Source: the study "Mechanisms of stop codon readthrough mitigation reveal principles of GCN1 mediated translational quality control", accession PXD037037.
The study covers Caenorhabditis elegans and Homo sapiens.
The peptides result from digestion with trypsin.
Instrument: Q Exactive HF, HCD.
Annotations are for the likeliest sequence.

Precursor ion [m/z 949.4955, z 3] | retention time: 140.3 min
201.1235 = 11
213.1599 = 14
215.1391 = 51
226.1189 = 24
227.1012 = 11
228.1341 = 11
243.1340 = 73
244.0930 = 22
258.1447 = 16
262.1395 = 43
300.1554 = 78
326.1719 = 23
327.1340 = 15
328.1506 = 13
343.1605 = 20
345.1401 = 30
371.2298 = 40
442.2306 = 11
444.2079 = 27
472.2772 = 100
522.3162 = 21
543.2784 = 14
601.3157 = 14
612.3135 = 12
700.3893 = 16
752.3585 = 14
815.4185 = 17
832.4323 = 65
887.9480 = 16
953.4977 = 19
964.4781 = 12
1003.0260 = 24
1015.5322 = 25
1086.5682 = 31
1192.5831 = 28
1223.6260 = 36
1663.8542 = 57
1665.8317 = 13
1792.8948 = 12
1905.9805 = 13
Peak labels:
* 262.14 = y2 +DK
* 472.28 = y4 +PI
* 601.32 = y5 +E
* 700.39 = y6 +V
* 815.42 = y7 +D
* 1015.53 = y9 +TV
* 1086.57 = y10 +A
* 1223.63 = y11 +H
* 612.31 = y11²⁺
* 1663.85 = y15
* 832.43 = y15²⁺
* 1792.89 = y16 +E
* 1905.98 = y17 +L
* 953.50 = y17²⁺
* 1003.03 = y18²⁺ +V
* 243.13 = b2 +LE
* 300.16 = b3 +G
* 887.95 = y16-H2O²⁺
* 215.14 = a2
* 201.12 = int. VT
* 213.16 = int. VL
* 227.10 = int. EP
* 228.13 = int. QV
* 244.09 = int. DQ
* 258.14 = int. GVT
* 326.17 = int. VEP
* 328.15 = int. PET
* 343.16 = int. DQV
* 345.14 = int. TDQ
* 442.23 = int. DQVV
* 444.21 = int. VTDQ
Suggested sequence: LEGVTDQVVLEPETIHATVDVEPIDK [0.99]
Calculated mass: 2845.4597 Da
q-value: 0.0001
Source protein: Atypical kinase coq-8, mitochondrial (coq-8, Q18486)
Neutral mass: 2845.465 Da
Order taken from the database: L1-E2, V4-V8, P12-I15, T18-V19, P23-I24, D25-K26